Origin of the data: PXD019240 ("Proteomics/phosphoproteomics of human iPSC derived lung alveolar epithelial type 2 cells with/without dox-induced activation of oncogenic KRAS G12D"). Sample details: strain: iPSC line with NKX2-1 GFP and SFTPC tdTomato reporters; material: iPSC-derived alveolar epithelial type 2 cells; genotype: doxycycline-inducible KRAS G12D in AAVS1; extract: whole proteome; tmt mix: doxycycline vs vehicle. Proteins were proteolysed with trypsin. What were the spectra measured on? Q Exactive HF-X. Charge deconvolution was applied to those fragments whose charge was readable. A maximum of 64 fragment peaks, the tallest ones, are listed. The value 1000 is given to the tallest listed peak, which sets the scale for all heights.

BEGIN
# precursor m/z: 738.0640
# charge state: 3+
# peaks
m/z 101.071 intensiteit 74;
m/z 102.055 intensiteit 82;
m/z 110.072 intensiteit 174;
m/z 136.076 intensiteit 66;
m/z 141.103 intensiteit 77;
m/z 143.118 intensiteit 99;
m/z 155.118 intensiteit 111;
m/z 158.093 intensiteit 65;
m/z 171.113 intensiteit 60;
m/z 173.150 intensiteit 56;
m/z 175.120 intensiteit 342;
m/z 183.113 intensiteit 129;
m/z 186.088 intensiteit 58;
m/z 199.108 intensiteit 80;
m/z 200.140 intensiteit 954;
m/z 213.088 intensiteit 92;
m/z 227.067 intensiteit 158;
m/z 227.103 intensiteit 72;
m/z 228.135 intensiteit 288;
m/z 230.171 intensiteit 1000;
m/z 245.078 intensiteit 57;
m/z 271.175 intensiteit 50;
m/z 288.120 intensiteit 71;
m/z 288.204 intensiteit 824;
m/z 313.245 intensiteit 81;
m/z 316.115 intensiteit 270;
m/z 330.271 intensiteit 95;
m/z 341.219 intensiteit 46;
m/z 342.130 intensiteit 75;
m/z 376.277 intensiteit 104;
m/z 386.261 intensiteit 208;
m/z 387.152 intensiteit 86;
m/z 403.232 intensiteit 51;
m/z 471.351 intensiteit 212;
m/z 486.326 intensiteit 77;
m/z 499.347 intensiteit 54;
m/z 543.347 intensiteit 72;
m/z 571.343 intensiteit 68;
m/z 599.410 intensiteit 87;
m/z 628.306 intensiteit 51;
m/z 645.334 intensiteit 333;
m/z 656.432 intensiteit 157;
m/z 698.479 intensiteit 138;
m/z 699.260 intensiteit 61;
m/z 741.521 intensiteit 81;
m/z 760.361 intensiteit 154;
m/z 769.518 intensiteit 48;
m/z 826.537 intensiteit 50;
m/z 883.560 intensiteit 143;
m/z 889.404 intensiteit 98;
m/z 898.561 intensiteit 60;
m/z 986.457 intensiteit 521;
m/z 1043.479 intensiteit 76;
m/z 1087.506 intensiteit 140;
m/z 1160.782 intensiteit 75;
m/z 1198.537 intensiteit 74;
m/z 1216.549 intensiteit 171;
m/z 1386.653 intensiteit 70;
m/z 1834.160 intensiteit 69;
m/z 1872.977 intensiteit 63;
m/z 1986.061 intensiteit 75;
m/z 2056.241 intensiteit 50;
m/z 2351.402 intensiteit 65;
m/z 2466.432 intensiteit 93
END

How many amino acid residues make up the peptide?
Residue count: 17.

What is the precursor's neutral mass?
2211.170 Da, from (m/z − 1.00728) × 3.

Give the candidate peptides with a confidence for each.
NILK(tmt)QGIETPEDQNDLR 99%

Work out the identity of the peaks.
m/z 101.07: imm Q
m/z 102.06: imm E
m/z 143.12: internal GI-CO
m/z 158.09: y_1-NH3
m/z 171.11: internal GI
m/z 175.12: y_1
m/z 186.09: internal QG
m/z 199.11: internal TP
m/z 200.14: a_2
m/z 227.07: internal ED-H2O
m/z 227.10: internal PE
m/z 228.14: b_2
m/z 230.17: whole tag
m/z 245.08: internal ED
m/z 271.18: y_2-NH3
m/z 288.20: y_2
m/z 341.22: b_3
m/z 342.13: internal PED
m/z 403.23: y_3
m/z 471.35: internal LK(tmt)
m/z 486.33: internal K(tmt)Q
m/z 543.35: internal K(tmt)QG
m/z 599.41: internal LK(tmt)Q
m/z 628.31: y_5-NH3
m/z 645.33: y_5
m/z 656.43: internal LK(tmt)QG
m/z 698.48: b_4
m/z 699.26: internal PEDQND
m/z 760.36: y_6
m/z 826.54: b_5
m/z 883.56: b_6
m/z 889.40: y_7
m/z 986.46: y_8
m/z 1087.51: y_9
m/z 1198.54: y_10-H2O
m/z 1216.55: y_10
m/z 1386.65: y_12